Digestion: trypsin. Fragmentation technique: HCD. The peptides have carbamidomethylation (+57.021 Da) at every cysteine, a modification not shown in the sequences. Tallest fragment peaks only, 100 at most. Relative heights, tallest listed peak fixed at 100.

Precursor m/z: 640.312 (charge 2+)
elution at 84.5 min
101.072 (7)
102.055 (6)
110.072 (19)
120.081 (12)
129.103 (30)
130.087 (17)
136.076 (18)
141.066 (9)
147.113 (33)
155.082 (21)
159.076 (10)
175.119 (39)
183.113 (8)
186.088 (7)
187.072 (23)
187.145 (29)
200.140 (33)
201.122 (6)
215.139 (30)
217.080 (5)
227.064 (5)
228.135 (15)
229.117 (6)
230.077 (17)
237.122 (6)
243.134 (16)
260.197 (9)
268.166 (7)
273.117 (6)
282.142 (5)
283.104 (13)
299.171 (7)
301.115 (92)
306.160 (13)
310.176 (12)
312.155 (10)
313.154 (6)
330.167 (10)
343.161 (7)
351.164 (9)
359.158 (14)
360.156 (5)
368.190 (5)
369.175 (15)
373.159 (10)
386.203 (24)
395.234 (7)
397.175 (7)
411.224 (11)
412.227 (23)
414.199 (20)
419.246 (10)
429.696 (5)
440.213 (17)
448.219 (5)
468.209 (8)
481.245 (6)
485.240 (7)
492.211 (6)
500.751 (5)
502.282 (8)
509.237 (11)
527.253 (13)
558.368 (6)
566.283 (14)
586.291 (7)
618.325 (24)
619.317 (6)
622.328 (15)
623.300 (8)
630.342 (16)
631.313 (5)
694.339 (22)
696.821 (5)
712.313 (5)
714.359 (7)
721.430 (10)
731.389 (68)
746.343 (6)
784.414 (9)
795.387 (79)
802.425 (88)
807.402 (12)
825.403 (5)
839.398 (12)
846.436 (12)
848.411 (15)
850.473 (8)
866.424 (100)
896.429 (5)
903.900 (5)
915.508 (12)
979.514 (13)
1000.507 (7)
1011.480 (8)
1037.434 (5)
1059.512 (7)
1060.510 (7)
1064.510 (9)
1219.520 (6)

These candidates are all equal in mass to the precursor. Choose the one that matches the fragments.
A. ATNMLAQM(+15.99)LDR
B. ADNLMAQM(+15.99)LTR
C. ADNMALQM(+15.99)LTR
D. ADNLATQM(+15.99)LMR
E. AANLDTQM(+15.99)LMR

The peptide is ADNLATQM(+15.99)LMR (D). In terms of matched b and y ions, the counts are 1 for A, 7 for B, 4 for C, 12 for D and 8 for E.

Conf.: 98%
Explained peaks:
- Q immonium, 101.072
- a2, 159.076
- y1, 175.119
- b2, 187.072
- a3, 273.117
- b3-H2O, 283.104
- internal NLA, 299.171
- b3, 301.115
- y2, 306.160
- internal DNL, 343.161
- a4, 386.203
- b4-NH3, 397.175
- b4, 414.199
- y3, 419.246
- b5-NH3, 468.209
- b5, 485.240
- y4-CH4SO, 502.282
- y4, 566.283
- y5-CH4SO, 630.342
- prec-H2O++, 631.313
- y5, 694.339
- y6-CH4SO, 731.389
- y6, 795.387
- y7-CH4SO, 802.425
- y7-H2O, 848.411
- y7, 866.424
- y8-CH4SO, 915.508
- y8, 979.514